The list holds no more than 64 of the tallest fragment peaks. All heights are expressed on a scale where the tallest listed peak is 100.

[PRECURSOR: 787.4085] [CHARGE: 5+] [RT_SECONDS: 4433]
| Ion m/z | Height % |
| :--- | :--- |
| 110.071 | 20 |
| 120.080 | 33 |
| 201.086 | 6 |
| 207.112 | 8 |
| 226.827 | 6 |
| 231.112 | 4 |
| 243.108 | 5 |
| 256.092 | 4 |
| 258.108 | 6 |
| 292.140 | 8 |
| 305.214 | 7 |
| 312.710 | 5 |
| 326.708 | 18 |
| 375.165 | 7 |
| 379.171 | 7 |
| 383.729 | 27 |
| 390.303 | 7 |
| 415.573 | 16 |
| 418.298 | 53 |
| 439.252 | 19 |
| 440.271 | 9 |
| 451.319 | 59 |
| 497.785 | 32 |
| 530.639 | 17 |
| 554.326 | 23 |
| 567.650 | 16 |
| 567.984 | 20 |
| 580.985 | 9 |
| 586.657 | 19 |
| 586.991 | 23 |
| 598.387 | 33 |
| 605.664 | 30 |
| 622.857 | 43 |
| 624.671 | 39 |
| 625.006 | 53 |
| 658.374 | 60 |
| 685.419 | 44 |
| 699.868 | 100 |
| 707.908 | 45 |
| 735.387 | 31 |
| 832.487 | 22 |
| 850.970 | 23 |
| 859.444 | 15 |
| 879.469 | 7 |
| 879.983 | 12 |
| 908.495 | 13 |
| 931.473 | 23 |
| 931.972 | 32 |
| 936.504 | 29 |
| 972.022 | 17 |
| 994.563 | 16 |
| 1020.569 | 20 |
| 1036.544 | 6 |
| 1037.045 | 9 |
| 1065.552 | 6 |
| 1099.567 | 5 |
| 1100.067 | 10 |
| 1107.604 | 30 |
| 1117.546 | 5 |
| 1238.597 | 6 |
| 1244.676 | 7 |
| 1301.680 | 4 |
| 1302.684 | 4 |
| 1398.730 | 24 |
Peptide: (tmtpro)-LPHNIDLHAVTGQGGGAEGSFTAPGHSSTFSFK(tmtpro) (firm, 99%)
PTMs: a TMTpro tag on the N-terminus and a TMTpro tag on K33; Formula: C163[13C]14H268N44[15N]4O53; Mass error: -1.0 ppm; Explained intensity: 91%; Species: Bdellovibrio bacteriovorus; Observed mass: 3932.006 Da; Order not shown by the fragments: P2-H3, T11-Q13, G19-S20, F21-T22, G25-H26, S28-T29
Peaks accounted for: 110.071 H immonium, 120.080 F immonium, 201.086 internal AE, 243.108 internal GQG, 258.108 internal GAE, 292.140 internal PGH, 305.214 intact tag, 326.708 b3(2+), 379.171 internal PGHS, 383.729 b4(2+), 390.303 a1, 415.573 b8(3+), 418.298 b1, 439.252 b9(3+), 440.271 b5(2+), 451.319 y1, 497.785 b6(2+), 554.326 b7(2+), 567.650 b13(3+), 567.984 b13(3+) 13C, 586.657 b14(3+), 586.991 b14(3+) 13C, 598.387 y2, 605.664 b15(3+), 622.857 b8(2+), 624.671 b16(3+), 625.006 b16(3+) 13C, 658.374 b9(2+), 685.419 y3, 699.868 y10(2+), 707.908 b10(2+), 735.387 y11(2+), 832.487 y4, 850.970 b13(2+), 859.444 y13(2+), 931.473 y15(2+), 931.972 y15(2+) 13C, 936.504 b16(2+), 972.022 b17(2+), 994.563 b6, 1020.569 y6, 1036.544 b18(2+), 1037.045 b18(2+) 13C, 1099.567 b20-H2O(2+), 1100.067 b20-NH3(2+), 1107.604 y7, 1301.680 y9, 1302.684 y9 13C, 1398.730 y10

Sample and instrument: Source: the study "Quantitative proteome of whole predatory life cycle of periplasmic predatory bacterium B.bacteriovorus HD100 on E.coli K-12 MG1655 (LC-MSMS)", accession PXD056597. The sample analysed here came from Bdellovibrio bacteriovorus HD100. Experimental condition: strain: HD100 and K-12 MG1655; material: cell pellet; genotype: wild type; medium: Ca/HEPES buffer. Peptides were produced with trypsin as the protease. Spectra from Orbitrap Fusion Lumos.